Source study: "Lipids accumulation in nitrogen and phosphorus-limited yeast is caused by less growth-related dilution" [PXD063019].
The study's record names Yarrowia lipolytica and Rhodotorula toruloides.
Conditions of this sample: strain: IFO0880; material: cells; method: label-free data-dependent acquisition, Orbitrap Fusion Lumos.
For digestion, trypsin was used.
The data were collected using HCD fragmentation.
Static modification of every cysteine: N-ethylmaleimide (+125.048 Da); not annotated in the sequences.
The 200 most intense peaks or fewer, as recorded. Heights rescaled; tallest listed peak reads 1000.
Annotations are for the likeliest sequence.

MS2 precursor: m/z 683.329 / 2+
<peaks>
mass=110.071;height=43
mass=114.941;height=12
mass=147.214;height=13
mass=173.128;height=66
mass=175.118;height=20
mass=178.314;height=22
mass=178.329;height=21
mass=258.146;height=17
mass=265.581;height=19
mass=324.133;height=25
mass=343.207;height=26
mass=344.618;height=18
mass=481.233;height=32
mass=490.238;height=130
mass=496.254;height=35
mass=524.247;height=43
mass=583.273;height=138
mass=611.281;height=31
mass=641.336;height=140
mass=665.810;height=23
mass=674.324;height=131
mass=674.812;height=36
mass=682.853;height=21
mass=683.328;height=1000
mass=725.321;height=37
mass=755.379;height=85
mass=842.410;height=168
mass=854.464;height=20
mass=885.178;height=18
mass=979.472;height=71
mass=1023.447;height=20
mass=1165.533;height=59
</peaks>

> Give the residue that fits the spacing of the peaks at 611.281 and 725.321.
The gap comes to 114.040. The residue that fits is asparagine (N), residue mass 114.043.

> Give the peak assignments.
* 175.118 = y1 +R
* 343.207 = y3 +PA
* 641.336 = y6 +PNS
* 755.379 = y7 +N
* 842.410 = y8 +S
* 979.472 = y9 +H
* 490.238 = y9^2
* 1165.533 = y11 +GE
* 583.273 = y11^2
* 258.146 = b3 +SLG
* 524.247 = b5 +EH
* 611.281 = b6 +S
* 725.321 = b7 +N
* 1023.447 = b10 +PNS
* 481.233 = y9-18^2
* 173.128 = a2
* 496.254 = a5
* 674.324 = prec-18^2
* 674.812 = prec-17^2
* 683.328 = prec^2
* 110.071 = imm. H

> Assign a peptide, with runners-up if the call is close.
SLGEHSNPNSPAR
Estimated confidence: 0.99

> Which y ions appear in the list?
y1, y3, y6, y7, y8, y9 and y11.

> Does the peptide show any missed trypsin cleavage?
None.

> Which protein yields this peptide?
Sit4-associated protein (Rt10032_c08g3704, A0A511KH51, Rhodotorula toruloides), residues 1184 to 1196; it is shared, with other genes numbering 3.

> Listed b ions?
b3, b5, b6, b7 and b10.